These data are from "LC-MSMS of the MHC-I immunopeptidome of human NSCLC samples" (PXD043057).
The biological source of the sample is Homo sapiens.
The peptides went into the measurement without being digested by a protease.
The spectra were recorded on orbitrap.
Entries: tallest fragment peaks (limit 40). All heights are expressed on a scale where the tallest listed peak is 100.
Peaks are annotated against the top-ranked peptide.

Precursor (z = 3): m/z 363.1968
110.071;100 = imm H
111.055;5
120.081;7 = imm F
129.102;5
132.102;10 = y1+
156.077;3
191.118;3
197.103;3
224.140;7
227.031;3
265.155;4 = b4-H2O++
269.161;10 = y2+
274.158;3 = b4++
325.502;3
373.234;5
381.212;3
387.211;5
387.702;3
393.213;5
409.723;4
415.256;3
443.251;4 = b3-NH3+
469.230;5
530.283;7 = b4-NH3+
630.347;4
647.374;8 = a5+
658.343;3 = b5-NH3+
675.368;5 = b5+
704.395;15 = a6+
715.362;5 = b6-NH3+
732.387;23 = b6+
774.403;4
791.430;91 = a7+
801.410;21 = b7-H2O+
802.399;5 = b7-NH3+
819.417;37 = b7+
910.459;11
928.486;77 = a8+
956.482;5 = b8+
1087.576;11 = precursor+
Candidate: RRFSQGSHL (99%)
PTMs: none | Molecular formula: C46H74N18O13 | Calculated monoisotopic mass: 1086.5683 Da | Backbone bonds with an ion: 5 of 8 | Source protein: DNA-binding protein REPIN1 (REPIN1, Q9BWE0) | Species: Homo sapiens | Observed mass: 1086.569 Da | Residues whose order the peaks leave open: R1-S4